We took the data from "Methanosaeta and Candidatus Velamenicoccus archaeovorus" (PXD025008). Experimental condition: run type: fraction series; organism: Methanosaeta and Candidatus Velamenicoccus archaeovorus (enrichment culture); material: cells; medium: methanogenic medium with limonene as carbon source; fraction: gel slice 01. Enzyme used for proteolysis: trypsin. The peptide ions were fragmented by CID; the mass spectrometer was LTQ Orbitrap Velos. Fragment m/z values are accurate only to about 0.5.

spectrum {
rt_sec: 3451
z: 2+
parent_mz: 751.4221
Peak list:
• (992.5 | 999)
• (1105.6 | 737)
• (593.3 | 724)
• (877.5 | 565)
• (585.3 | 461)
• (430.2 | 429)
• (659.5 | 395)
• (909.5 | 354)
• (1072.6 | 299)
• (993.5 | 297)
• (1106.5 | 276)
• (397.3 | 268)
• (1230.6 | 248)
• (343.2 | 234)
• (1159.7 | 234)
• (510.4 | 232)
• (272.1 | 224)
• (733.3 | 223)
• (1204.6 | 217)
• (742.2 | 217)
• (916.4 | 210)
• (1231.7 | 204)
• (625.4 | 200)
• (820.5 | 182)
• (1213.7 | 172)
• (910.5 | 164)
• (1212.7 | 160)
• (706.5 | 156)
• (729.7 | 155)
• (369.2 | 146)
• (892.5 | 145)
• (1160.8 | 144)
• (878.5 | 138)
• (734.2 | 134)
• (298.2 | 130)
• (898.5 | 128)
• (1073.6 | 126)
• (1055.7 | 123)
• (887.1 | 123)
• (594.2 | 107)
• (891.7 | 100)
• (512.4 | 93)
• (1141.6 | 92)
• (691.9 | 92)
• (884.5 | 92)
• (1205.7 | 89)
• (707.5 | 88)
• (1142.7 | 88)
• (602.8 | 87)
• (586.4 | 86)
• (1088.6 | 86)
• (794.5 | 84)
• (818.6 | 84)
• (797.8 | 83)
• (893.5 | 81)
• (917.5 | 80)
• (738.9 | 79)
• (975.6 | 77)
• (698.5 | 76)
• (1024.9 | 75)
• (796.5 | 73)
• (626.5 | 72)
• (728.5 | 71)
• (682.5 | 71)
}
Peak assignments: 272.1 (y(2)+); 343.2 (y(3)+); 430.2 (y(4)+); 593.3 (y(5)+); 706.5 (y(6)+); 820.5 (y(7)+); 877.5 (y(8)+); 992.5 (y(9)+); 1105.6 (y(10)+); 1204.6 (y(11)+); 659.5 (y(12)++); 298.2 (b(3)+); 397.3 (b(4)+); 510.4 (b(5)+); 625.4 (b(6)+); 682.5 (b(7)+); 796.5 (b(8)+); 909.5 (b(9)+); 1072.6 (b(10)+); 1159.7 (b(11)+); 1230.6 (b(12)+); 975.6 (y(9)-NH3+); 892.5 (b(9)-NH3+); 1141.6 (b(11)-H2O+); 1212.7 (b(12)-H2O+); 1213.7 (b(12)-NH3+); 369.2 (a(4)+); 594.2 (y(5)+ 13C); 626.5 (b(6)+ 13C); 707.5 (y(6)+ 13C); 878.5 (y(8)+ 13C); 893.5 (b(9)-NH3+ 13C); 910.5 (b(9)+ 13C); 993.5 (y(9)+ 13C); 1073.6 (b(10)+ 13C); 1106.5 (y(10)+ 13C); 1160.8 (b(11)+ 13C); 1205.7 (y(11)+ 13C); 1231.7 (b(12)+ 13C)
Call: LAIVLDGNIYSAPR 0.99
Modifications: none; Calculated monoisotopic mass: 1500.8300 Da; Mass error: -0.3 ppm; Cleavages seen: 11 of 13; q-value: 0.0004; Neutral mass: 1500.830 Da; Order not shown by the fragments: L1-A2, P13-R14